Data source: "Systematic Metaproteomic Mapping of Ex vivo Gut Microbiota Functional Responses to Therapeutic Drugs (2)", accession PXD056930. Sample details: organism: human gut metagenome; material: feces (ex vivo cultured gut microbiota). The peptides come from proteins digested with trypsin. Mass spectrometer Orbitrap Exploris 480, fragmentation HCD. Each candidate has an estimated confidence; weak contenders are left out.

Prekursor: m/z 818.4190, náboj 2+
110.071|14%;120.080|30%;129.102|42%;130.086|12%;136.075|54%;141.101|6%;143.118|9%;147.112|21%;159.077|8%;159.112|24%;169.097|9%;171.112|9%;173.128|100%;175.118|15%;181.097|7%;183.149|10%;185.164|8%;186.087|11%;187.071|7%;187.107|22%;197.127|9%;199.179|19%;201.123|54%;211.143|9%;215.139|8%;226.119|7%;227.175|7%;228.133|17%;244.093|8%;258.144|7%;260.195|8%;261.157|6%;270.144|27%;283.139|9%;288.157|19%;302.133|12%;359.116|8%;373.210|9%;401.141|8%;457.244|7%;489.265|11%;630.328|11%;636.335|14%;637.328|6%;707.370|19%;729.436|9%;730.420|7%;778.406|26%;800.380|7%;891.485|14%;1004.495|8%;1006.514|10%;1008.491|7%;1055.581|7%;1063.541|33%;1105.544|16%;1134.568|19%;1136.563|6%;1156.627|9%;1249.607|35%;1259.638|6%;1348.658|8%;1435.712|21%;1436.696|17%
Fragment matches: 120.080 imm(F) | 129.102 y1-H2O | 130.086 y1-NH3 | 147.112 y1 | 159.077 int(DA-CO) | 159.112 int(VS-CO) | 169.097 int(VS-H2O) | 173.128 a2 | 187.071 int(DA) | 187.107 int(VS) | 201.123 b2 | 244.093 int(DAG) | 260.195 y2 | 270.144 b3-H2O | 288.157 b3 | 302.133 int(SVD) | 359.116 int(DAGD) | 489.265 y4 | 636.335 y5 | 707.370 y6 | 778.406 y7 | 891.485 y8 | 1006.514 y9 | 1063.541 y10 | 1134.568 y11 | 1249.607 y12 | 1348.658 y13 | 1435.712 y14
Shortlist:
1) TVSVDAGDIAAFNDLK (99%)
Modifications: none; Intensity explained: 62%; Backbone bonds with an ion: 13 of 15; Observed mass: 1634.823 Da